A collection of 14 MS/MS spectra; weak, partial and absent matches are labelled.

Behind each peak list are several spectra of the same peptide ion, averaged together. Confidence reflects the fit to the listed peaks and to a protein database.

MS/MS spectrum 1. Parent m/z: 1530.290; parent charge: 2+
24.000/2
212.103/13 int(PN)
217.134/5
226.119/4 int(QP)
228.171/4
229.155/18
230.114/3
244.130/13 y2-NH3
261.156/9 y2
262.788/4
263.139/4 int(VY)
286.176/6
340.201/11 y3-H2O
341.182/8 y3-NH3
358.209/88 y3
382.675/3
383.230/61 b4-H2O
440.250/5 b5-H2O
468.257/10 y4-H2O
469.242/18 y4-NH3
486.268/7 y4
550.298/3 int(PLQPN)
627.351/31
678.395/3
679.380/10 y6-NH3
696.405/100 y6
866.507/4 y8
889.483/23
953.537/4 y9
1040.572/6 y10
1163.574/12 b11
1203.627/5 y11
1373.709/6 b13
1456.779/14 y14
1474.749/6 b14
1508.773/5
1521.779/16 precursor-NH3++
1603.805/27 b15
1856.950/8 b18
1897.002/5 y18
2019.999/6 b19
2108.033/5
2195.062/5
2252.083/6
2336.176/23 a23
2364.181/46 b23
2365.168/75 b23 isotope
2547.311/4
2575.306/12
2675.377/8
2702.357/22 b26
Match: VTVTGMGMVMRPITEPGVYSSGIPLQPNK
Probability: 0.90
Also possible: none found
Bonds covered: 12 of 28

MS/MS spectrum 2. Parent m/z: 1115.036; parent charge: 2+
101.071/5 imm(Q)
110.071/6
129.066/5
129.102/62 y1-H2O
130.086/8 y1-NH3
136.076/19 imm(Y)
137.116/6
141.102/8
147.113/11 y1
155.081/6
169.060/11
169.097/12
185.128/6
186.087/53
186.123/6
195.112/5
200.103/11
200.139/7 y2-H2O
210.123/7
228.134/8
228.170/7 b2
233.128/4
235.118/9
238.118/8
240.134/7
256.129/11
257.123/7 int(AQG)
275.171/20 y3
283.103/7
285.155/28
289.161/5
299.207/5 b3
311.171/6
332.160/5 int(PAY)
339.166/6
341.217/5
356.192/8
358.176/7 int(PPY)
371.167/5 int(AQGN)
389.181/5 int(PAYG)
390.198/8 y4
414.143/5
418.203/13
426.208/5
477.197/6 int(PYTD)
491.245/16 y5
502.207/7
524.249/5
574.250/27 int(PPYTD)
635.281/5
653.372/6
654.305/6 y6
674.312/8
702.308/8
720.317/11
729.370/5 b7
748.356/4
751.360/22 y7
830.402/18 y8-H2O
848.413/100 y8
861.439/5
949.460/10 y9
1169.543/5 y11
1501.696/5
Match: VKAQGNMPAYGYTPPYTDGAK
Probability: 0.99
Also possible: none found
Bonds covered: 12 of 20

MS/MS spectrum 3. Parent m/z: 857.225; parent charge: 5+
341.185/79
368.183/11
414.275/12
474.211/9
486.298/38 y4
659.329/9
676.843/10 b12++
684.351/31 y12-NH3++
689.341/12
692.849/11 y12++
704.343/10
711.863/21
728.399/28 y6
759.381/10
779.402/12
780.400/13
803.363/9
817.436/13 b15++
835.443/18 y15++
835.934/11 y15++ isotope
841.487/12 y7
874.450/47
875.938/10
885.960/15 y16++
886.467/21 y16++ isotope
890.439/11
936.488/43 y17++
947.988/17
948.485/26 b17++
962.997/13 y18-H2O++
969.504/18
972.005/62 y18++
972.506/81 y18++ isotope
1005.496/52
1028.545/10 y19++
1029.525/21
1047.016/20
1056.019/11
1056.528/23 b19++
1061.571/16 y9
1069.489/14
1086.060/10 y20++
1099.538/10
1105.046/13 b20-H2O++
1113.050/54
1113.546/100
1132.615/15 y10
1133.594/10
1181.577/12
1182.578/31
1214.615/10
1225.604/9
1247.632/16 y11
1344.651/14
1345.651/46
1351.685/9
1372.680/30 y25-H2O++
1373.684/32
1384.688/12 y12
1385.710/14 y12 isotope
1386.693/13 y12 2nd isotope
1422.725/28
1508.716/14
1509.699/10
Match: VMEGIRIEN[+0.9840]ATHAPLDFDTN[+0.9840]IATTITAHDAGYINQPLEK
Probability: 0.90
Also possible: none found
Bonds covered: 16 of 38

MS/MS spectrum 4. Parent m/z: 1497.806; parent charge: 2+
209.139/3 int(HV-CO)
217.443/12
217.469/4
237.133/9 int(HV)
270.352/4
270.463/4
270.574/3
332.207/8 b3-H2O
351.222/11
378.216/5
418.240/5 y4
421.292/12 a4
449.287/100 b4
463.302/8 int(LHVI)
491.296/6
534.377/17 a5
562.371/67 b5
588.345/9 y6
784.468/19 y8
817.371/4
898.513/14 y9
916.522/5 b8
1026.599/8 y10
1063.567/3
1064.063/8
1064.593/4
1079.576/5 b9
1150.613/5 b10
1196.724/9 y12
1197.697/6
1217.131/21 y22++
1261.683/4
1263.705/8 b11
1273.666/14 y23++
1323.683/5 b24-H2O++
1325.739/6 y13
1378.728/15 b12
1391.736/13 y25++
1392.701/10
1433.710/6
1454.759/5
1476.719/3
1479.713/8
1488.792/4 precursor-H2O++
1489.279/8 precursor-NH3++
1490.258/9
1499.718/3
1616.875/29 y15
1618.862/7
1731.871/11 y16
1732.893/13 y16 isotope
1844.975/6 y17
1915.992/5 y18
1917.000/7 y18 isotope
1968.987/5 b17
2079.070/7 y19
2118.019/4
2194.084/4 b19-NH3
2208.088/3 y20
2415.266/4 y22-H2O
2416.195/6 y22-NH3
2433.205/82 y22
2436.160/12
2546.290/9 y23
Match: VLHVIPQEYAIDYQEGIKNPVGLSGVR
Probability: 0.99
Also possible: none found
Bonds covered: 16 of 26

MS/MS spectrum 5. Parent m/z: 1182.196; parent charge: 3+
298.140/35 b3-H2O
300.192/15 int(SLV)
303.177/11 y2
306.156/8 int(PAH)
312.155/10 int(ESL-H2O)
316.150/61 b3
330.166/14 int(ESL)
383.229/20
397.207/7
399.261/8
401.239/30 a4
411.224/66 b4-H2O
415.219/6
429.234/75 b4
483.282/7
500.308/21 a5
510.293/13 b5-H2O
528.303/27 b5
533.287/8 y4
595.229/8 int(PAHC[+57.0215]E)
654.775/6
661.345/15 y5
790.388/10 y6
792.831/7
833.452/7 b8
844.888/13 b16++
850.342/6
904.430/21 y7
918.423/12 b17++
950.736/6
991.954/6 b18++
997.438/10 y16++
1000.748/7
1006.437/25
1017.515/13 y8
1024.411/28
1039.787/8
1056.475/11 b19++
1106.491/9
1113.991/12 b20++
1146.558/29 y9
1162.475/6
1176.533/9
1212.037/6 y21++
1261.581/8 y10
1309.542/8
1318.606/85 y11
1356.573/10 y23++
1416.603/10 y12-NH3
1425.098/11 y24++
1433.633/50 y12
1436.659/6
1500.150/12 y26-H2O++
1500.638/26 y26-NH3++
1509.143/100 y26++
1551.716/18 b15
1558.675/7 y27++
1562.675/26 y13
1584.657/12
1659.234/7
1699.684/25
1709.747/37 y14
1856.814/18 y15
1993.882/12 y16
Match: VESLVPAHC[+57.0215]EGGSIDHFFEN[+0.9840]GDELNEQMVQR
Probability: 0.99
Also possible: none found
Bonds covered: 20 of 30

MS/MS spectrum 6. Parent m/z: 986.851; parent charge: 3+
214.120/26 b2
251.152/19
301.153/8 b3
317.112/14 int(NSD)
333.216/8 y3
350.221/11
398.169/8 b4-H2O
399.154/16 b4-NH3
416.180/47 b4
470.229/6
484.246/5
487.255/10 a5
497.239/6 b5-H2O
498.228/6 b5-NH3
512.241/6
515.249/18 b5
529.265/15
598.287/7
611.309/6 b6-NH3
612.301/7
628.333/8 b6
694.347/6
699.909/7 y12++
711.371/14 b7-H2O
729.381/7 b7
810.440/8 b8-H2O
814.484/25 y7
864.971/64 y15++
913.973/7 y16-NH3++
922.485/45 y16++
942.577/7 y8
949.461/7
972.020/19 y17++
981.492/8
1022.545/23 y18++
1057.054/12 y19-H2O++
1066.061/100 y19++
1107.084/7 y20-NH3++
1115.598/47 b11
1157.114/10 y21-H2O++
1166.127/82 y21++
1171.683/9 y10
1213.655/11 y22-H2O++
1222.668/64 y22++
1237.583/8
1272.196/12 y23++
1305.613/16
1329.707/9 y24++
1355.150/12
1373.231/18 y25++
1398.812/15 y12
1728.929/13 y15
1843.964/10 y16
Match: VNSDVLTVSTVN[+0.9840]SQDQVTQKPLRDSVK
Probability: 0.99
Also possible: none found
Bonds covered: 16 of 26

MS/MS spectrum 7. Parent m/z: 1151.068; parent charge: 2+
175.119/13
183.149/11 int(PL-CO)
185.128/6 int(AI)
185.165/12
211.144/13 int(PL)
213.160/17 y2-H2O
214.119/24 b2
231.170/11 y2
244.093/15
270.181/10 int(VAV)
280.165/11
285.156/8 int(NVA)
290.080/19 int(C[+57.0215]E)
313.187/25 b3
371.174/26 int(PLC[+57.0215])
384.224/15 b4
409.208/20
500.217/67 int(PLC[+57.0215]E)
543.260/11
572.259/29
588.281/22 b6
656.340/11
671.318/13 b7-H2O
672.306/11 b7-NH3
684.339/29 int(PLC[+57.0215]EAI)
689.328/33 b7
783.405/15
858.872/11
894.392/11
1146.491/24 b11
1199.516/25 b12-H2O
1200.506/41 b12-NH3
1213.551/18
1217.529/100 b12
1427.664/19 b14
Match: VNVAGM[+15.9949]TPDNMAPLC[+57.0215]EAIVAVL
Probability: 0.90
Also possible: none found
Bonds covered: 9 of 21

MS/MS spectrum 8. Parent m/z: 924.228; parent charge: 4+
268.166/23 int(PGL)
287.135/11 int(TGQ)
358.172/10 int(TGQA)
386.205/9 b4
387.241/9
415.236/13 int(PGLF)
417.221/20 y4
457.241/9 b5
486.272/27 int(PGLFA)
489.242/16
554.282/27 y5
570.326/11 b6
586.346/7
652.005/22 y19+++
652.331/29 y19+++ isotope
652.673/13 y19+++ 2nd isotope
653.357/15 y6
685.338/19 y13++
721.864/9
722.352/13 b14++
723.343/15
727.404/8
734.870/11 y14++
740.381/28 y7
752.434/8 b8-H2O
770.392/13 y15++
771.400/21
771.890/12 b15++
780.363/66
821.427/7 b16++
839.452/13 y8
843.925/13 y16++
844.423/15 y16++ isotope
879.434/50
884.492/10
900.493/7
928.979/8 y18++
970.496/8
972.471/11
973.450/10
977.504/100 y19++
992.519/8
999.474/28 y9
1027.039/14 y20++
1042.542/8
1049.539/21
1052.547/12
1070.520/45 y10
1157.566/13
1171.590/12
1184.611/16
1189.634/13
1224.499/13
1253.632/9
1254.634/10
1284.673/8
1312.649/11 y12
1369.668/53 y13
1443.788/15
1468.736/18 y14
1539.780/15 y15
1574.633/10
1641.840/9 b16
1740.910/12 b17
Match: VTGQALTVN[+0.9840]EKGEDVVVPGLFAVGEIAC[+57.0215]VSVHGANR
Probability: 0.99
Also possible: none found
Bonds covered: 20 of 35

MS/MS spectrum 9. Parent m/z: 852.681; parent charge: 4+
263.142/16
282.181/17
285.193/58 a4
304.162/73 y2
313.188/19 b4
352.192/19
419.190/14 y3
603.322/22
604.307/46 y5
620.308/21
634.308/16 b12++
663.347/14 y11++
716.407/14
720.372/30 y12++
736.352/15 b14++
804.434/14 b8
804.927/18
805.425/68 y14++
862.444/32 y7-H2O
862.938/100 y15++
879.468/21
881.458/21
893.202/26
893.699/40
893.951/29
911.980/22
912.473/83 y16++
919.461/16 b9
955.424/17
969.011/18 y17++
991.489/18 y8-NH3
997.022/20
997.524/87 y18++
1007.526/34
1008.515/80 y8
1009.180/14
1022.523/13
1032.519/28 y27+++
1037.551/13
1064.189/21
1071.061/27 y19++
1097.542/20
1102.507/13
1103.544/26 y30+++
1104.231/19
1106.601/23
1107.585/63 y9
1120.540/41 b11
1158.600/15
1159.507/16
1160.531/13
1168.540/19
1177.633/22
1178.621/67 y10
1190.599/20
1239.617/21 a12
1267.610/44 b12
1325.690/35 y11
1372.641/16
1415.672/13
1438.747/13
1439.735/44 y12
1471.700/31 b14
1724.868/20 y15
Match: VGGVATYRN[+0.9840]SNFFGLVDGLNFAVQYLGKN[+0.9840]ER
Probability: 0.80
Also possible: VGGVATYRNSN[+0.9840]FFGLVDGLNFAVQYLGKN[+0.9840]ER 0.20
The doubt is over which residue is modified.

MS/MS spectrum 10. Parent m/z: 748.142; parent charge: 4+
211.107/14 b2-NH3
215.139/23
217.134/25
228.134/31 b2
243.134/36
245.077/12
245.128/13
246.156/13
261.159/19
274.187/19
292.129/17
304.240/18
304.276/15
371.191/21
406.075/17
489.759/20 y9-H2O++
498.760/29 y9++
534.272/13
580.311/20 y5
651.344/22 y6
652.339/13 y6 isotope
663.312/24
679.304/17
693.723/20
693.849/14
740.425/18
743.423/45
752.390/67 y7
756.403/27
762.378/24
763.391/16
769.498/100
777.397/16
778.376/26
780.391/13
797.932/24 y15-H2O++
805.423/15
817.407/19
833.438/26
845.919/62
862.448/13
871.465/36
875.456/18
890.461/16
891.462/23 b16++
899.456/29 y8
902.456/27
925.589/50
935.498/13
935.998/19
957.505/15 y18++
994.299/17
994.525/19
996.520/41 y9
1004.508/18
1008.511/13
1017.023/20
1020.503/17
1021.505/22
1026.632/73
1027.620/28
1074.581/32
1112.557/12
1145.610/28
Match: VQN[+0.9840]WTDALFSLTVHAPVLPFTAGQFTK
Probability: 0.90
Also possible: none found
Bonds covered: 8 of 26

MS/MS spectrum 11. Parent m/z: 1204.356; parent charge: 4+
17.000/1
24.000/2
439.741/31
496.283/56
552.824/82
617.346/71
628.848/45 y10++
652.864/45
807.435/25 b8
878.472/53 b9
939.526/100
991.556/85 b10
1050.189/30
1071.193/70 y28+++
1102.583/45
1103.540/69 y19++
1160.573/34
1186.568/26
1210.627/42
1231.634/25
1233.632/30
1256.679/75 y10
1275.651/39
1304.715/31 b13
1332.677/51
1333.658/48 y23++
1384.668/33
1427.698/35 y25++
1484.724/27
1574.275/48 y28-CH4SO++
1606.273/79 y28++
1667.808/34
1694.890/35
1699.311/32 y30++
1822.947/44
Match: VPSNPIAQALLEALGEPM[+15.9949]LSTSLM[+15.9949]LPGSEFTESDPEEIKDRLEK
Probability: 0.90
Also possible: none found
Bonds covered: 10 of 43

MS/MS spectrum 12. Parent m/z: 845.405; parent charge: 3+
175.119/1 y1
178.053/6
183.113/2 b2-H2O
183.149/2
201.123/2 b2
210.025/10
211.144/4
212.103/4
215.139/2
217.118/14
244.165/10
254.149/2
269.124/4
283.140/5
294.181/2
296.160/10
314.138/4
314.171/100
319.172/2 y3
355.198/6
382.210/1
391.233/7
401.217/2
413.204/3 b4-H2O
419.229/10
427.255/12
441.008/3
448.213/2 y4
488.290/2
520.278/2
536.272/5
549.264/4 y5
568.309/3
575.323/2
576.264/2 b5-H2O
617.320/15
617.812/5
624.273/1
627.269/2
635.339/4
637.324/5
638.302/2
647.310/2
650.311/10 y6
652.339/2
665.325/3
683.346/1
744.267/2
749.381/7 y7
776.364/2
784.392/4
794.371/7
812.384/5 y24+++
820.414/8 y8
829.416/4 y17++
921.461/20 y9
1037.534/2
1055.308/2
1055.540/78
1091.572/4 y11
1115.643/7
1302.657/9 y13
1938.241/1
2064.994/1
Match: VTETYPAN[+0.9840]PNGSPNGITAVTTESGR
Probability: 0.55
Also possible: VTETYPANPN[+0.9840]GSPNGITAVTTESGR 0.30; VTETYPANPNGSPN[+0.9840]GITAVTTESGR 0.10
The doubt is over which residue is modified.

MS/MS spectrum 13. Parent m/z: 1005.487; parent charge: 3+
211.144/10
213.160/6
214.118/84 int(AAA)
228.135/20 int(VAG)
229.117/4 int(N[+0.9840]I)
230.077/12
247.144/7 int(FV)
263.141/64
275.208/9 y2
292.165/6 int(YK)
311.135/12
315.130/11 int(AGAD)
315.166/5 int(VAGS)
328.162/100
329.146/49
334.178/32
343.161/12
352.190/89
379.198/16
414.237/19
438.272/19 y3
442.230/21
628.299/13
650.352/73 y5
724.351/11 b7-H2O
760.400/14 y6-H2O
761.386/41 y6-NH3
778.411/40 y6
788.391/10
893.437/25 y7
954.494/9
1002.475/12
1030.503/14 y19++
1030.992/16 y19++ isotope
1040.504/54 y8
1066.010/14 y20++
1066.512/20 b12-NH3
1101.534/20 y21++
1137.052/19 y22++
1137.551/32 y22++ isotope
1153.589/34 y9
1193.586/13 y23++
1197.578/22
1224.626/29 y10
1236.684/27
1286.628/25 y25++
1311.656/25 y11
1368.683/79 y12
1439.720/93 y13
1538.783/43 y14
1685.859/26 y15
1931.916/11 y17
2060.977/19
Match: VN[+0.9840]N[+0.9840]IGEIAAAGADMFVAGSAIFDQPDYKK
Probability: 0.99
Also possible: none found
Bonds covered: 20 of 28

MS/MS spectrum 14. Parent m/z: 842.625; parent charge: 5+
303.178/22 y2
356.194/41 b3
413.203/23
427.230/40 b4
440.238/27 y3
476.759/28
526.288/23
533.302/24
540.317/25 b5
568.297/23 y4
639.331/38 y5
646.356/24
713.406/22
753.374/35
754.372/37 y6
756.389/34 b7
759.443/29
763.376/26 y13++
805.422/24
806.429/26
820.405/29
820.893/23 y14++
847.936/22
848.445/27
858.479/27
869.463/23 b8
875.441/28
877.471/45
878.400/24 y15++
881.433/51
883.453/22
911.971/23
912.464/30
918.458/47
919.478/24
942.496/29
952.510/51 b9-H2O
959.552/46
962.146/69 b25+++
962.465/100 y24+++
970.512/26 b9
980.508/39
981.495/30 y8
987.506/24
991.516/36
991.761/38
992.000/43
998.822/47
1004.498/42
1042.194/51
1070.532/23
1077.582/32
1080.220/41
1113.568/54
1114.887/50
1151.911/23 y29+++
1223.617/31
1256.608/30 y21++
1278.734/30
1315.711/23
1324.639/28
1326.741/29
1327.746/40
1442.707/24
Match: VQQAIDTITLLQMEIEELKEKN[+0.9840]N[+0.9840]SLSQEVQN[+0.9840]AQHQR
Probability: 0.70
Also possible: VQQAIDTITLLQMEIEELKEKN[+0.9840]N[+0.9840]SLSQ[+0.9840]EVQNAQHQR 0.15; VQQAIDTITLLQ[+0.9840]MEIEELKEKN[+0.9840]N[+0.9840]SLSQEVQNAQHQR 0.15
The doubt is over which residue is modified.

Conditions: Sample source (organism): Escherichia coli. Fragmentation used: HCD.